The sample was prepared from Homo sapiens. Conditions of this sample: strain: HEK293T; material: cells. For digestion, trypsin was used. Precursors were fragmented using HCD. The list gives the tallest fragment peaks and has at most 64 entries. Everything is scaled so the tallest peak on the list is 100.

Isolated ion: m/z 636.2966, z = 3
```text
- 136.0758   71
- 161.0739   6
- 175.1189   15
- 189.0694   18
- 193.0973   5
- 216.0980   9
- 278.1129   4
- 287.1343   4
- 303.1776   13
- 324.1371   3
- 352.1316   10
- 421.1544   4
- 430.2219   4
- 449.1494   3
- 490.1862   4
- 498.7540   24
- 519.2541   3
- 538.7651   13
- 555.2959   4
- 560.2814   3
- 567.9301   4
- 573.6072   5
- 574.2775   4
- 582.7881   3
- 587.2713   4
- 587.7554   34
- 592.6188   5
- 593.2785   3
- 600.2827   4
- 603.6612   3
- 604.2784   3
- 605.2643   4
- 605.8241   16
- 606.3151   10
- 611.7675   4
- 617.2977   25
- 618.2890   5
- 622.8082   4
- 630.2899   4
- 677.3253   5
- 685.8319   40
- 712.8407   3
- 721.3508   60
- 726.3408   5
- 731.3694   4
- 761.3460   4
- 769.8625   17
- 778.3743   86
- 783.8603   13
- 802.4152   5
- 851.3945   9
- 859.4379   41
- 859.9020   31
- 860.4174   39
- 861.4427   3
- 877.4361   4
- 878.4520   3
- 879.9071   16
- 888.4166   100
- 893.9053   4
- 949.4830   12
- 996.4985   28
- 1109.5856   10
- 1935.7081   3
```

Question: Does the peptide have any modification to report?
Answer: Yes. Modification(s): carbamidomethylation on C6.

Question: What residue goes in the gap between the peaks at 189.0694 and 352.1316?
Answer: Gap 163.0622: tyrosine (Y), residue mass 163.0633.

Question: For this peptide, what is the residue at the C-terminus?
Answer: R = arginine.

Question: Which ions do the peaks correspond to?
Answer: 136.0758 (Y immonium); 161.0739 (a2); 175.1189 (y1); 189.0694 (b2); 278.1129 (YN internal); 303.1776 (y2); 324.1371 (a3); 352.1316 (b3); 430.2219 (y8++); 449.1494 (b4-NH3); 498.7540 (y9++); 519.2541 (y14+++); 555.2959 (y10++); 560.2814 (y4); 573.6072 (y15+++); 600.2827 (y5-NH3); 605.8241 (y11++); 617.2977 (y5); 630.2899 (precursor-H2O+++); 677.3253 (y12-NH3++); 685.8319 (y12++); 712.8407 (y13-NH3++); 721.3508 (y13++); 769.8625 (y14-NH3++); 778.3743 (y14++); 802.4152 (y7); 851.3945 (y15-NH3++); 859.4379 (y8); 859.9020 (y15++); 879.9071 (y16-NH3++); 888.4166 (y16++); 996.4985 (y9); 1109.5856 (y10)

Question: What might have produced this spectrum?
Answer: MGYNAC(cam)TLHGGKGQEQR (0.99)